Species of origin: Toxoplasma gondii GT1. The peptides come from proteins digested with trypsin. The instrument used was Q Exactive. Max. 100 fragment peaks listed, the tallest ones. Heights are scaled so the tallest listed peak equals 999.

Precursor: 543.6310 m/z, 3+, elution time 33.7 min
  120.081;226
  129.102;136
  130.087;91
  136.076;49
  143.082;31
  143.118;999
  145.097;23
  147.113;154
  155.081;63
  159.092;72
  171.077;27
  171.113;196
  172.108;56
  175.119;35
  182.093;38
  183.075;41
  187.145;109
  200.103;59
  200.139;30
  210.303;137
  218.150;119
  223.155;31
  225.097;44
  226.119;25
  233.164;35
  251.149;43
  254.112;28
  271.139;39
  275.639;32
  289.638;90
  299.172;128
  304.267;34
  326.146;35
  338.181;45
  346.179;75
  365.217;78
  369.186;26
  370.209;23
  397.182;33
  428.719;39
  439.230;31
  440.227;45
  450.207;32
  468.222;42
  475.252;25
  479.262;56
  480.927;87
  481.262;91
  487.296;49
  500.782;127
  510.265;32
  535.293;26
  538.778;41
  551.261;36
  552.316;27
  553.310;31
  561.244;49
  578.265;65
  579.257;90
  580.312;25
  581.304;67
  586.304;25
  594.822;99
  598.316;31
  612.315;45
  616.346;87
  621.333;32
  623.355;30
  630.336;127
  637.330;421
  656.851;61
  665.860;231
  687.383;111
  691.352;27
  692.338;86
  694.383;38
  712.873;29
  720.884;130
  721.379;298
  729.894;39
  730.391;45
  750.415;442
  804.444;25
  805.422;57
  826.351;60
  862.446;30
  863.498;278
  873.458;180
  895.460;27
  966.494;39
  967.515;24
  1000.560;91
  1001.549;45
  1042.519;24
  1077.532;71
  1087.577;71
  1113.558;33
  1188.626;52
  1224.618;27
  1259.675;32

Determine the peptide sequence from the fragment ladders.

The precursor sits at m/z 543.6310 with charge 3+, so the neutral mass is 1627.871 Da.

y-ion series, C-terminus onward, starting at 19.018 (water plus a proton):
y1 147.113: +128.095 = K
y2 218.150: +71.037 = A
y3 365.217: +147.067 = F
y4 479.262: +114.045 = N
y5 580.312: +101.050 = T
y6 637.330: +57.018 = G
y7 750.415: +113.085 = L/I
y8 863.498: +113.083 = L/I
y9 1000.560: +137.062 = H
y11 1188.626: +188.066 = a gap that fits G + M, or S + T (order open)
y12 1259.675: +71.049 = A
Step from the final y ion to the whole peptide (MH+): 369.20 = residues left unassigned

The b ladder begins at 1.007 (a proton) and is read from the N-terminus:
b2 171.113: +170.106 = a gap that fits A + V, or G + L/I (order open)
b3 299.172: +128.059 = Q
b4 370.209: +71.037 = A

Together the steps give {170.106}QAA{188.066}HLLGTNFAK, with each open stretch written as its mass. Any L could be I.

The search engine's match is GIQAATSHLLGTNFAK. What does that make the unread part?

The gap of 170.106 is GI, calculated 170.106.
The gap of 188.066 is TS, calculated 188.080.
Whole peptide: calculated 1627.868 Da, measured 1627.871.

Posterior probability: 0.99
Fragment assignments: {"147.11": "y1", "218.15": "y2", "365.22": "y3", "479.26": "y4", "580.31": "y5", "637.33": "y6", "750.42": "y7", "863.50": "y8", "1000.56": "y9", "500.78": "y9++", "1188.63": "y11", "594.82": "y11++", "1259.68": "y12", "630.34": "y12++", "665.86": "y13++", "729.89": "y14++", "171.11": "b2", "299.17": "b3", "370.21": "b4", "129.10": "y1-H2O", "130.09": "y1-NH3", "200.14": "y2-H2O", "535.29": "y10-H2O++", "586.30": "y11-NH3++", "621.33": "y12-H2O++", "656.85": "y13-H2O++", "720.88": "y14-H2O++", "721.38": "y14-NH3++", "862.45": "b9-NH3", "143.12": "a2", "143.08": "AA internal", "172.11": "QA-CO internal", "200.10": "QA internal", "223.16": "HL-CO internal", "225.10": "SH internal", "251.15": "HL internal", "271.14": "QAA internal", "326.15": "TSH internal", "338.18": "SHL internal", "397.18": "ATSH internal", "439.23": "TSHL internal", "120.08": "F immonium", "730.39": "y14++ isotope"}